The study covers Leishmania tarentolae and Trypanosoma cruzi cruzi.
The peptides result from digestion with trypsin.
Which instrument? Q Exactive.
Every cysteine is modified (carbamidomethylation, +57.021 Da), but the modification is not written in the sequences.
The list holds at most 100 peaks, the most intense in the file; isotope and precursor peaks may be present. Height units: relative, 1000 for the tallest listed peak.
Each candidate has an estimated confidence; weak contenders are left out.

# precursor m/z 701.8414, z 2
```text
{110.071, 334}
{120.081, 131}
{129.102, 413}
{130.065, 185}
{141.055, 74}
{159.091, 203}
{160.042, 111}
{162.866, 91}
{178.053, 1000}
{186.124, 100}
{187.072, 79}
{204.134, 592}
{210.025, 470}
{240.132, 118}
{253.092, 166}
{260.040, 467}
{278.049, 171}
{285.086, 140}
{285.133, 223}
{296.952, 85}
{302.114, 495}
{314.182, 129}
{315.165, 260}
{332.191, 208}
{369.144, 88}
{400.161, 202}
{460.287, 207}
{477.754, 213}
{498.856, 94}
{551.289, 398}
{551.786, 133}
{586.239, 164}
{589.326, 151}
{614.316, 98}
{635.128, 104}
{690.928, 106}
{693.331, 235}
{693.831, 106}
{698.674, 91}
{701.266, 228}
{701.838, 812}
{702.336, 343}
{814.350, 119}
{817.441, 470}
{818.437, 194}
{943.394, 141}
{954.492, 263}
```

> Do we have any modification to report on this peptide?
No.

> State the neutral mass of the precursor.
By the relation M = (m/z − 1.00728) × 2, M is 1401.668 Da.

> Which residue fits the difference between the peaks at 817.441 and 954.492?
Observed difference: 137.051. Matching residue: histidine (H). Residue mass: 137.059.

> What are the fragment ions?
* 204.134 = y2 +GK
* 332.191 = y3 +Q
* 460.287 = y4 +K
* 589.326 = y5 +E
* 817.441 = y7 +DI
* 954.492 = y8 +H
* 477.754 = y8++
* 551.289 = y9++ +F
* 302.114 = b2 +WD
* 586.239 = b4 +FH
* 814.350 = b6 +DI
* 943.394 = b7 +E
* 129.102 = y1-H2O
* 186.124 = y2-H2O
* 314.182 = y3-H2O
* 315.165 = y3-NH3
* 693.331 = precursor-NH3++
* 701.838 = precursor++
* 253.092 = int(HD)
* 285.133 = int(FH)
* 400.161 = int(DFH)
* 110.071 = immonium H
* 120.081 = immonium F
* 159.091 = immonium W
* 551.786 = y9++ M+1
* 693.831 = precursor-NH3++ M+1
* 702.336 = precursor++ M+1

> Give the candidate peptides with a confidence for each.
#1 WDFHDIEKQGK (99%)